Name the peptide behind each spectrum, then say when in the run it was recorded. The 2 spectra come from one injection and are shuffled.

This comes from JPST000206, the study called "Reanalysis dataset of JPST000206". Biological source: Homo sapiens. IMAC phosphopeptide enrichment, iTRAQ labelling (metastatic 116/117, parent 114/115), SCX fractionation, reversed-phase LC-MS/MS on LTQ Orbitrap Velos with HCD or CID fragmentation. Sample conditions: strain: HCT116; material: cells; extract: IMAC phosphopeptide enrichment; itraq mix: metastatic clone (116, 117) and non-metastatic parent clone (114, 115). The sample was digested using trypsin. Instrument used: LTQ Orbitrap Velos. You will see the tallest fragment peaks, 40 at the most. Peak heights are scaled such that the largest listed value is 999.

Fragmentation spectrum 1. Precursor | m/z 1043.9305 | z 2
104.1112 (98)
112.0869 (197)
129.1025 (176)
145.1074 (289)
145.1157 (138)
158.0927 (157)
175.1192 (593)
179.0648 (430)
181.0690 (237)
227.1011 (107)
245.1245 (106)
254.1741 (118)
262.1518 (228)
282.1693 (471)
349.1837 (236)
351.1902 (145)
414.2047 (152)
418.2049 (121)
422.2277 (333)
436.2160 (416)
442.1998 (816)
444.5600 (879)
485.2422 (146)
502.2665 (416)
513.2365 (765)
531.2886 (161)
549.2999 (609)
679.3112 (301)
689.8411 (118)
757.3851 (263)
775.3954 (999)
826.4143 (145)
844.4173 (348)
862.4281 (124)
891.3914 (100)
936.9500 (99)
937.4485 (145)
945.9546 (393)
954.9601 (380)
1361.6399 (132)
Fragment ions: y1 at 175.12; y2 at 262.15; y3 at 349.18; y4 at 436.22; y5 at 549.30; y7 at 775.40; b1 at 282.17; b2 at 442.20; b3 at 513.24; y1-NH3 at 158.09; y2-NH3 at 245.12; y4-H2O at 418.20; y5-H2O at 531.29; y7-H2O at 757.39; y8-H3PO4 at 844.42; b5-H3PO4 at 679.31; b7-H3PO4 at 891.39; a1 at 254.17; a2 at 414.20; a3 at 485.24; internal PE at 227.10; R-NH3 immonium at 112.09; intact tag at 145.11
Proposed peptide: (+144.10)-HC(+57.02)APS(+79.97)PDRS(+79.97)PELSSSR
Probability: 0.95
Also possible: none close
RT: 19.8 min

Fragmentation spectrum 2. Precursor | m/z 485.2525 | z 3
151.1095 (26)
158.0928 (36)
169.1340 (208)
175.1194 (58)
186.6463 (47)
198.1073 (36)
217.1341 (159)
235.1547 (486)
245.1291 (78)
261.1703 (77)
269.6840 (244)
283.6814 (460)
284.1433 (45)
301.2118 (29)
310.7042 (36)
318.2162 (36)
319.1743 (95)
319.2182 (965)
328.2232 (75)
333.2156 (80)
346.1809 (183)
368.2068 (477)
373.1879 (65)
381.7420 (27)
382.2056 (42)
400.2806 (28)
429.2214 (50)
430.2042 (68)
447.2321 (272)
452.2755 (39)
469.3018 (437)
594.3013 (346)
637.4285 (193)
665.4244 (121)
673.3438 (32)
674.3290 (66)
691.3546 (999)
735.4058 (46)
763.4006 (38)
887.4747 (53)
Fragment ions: y1 at 175.12; y3 at 319.17; y4 at 447.23; y5 at 594.30; y6 at 691.35; y6++ at 346.18; y8 at 887.47; b1 at 301.21; b1++ at 151.11; b2 at 400.28; b3++ at 284.14; b5 at 763.40; b5++ at 382.21; y1-NH3 at 158.09; y4-H2O at 429.22; y4-NH3 at 430.20; y6-H2O at 673.34; y6-NH3 at 674.33; b3-H3PO4 at 469.30; b3-H3PO4++ at 235.15; b4-H3PO4++ at 283.68; b5-H3PO4 at 665.42; b5-H3PO4++ at 333.22; b6-H3PO4++ at 381.74; a5 at 735.41; internal PF-CO at 217.13; internal PF at 245.13; internal PFQ at 373.19
Proposed peptide: (+144.10)-RVS(+79.97)PVPFQSGR
Probability: 0.99
Also possible: none close
RT: 40.8 min